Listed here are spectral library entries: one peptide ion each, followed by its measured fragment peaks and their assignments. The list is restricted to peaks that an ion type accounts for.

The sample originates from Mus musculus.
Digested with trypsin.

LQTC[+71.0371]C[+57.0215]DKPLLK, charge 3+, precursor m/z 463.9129
mz[101.071]=29.5 immonium Q
mz[129.102]=100.0 y1-H2O
mz[130.086]=69.4 y1-NH3
mz[133.043]=16.0 immonium C(cam)
mz[147.113]=94.9 y1
mz[225.123]=16.6 b2-NH3
mz[242.150]=27.2 b2
mz[260.197]=29.0 y2
mz[470.332]=51.0 y4
mz[515.755]=10.3 y8-NH3²⁺
mz[524.272]=30.4 y8²⁺
mz[574.792]=47.3 y9²⁺
mz[598.430]=23.2 y5
mz[629.816]=22.8 y10-H2O²⁺
mz[630.312]=50.3 y10-NH3²⁺
mz[713.454]=19.1 y6
mz[873.487]=43.0 y7
mz[1047.540]=10.7 y8
How sure: probable

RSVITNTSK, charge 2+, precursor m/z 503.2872
mz[129.102]=100.0 y1-H2O
mz[130.086]=43.7 y1-NH3
mz[147.113]=60.6 y1
mz[216.134]=23.5 y2-H2O
mz[234.145]=60.2 y2
mz[335.192]=15.0 y3
mz[343.209]=9.4 b3
mz[377.713]=15.8 b7-H2O²⁺
mz[386.722]=8.2 b7²⁺
mz[421.229]=12.3 b8-H2O²⁺
mz[456.293]=35.6 b4
mz[494.284]=56.7 p-H2O²⁺
mz[494.777]=40.3 p-NH3²⁺
mz[539.331]=13.7 b5-H2O
mz[550.282]=11.3 y5
mz[557.341]=30.3 b5
mz[643.393]=8.5 a6
mz[671.382]=66.5 b6
mz[744.433]=37.5 y7-H2O
mz[754.419]=19.0 b7-H2O
mz[772.430]=42.0 b7
mz[831.462]=28.4 y8-H2O
mz[841.459]=8.8 b8-H2O
mz[859.460]=35.4 b8
How sure: confident

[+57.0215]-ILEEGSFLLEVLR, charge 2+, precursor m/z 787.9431
mz[102.055]=3.9 immonium E
mz[120.081]=19.3 immonium F
mz[143.118]=100.0 a1
mz[171.112]=2.9 b1
mz[175.119]=13.8 y1
mz[185.164]=3.0 internal VL-CO
mz[199.180]=4.3 internal LL-CO
mz[201.123]=4.3 internal EV-CO
mz[213.159]=2.5 internal VL
mz[215.138]=3.0 internal LE-CO
mz[227.174]=2.6 internal LL
mz[229.118]=2.8 internal EV
mz[243.133]=4.4 internal LE
mz[256.201]=60.5 a2
mz[284.197]=18.6 b2
mz[288.203]=3.4 y2
mz[387.273]=4.5 y3
mz[413.240]=8.3 b3
mz[516.316]=5.0 y4
mz[742.481]=3.7 y6
mz[889.552]=3.4 y7
mz[976.581]=3.0 y8
mz[1033.602]=15.0 y9
mz[1162.649]=12.2 y10
mz[1273.682]=4.1 y11-H2O
mz[1274.682]=5.8 y11-H2O 13C
mz[1291.689]=27.6 y11
mz[1404.768]=6.7 y12
How sure: probable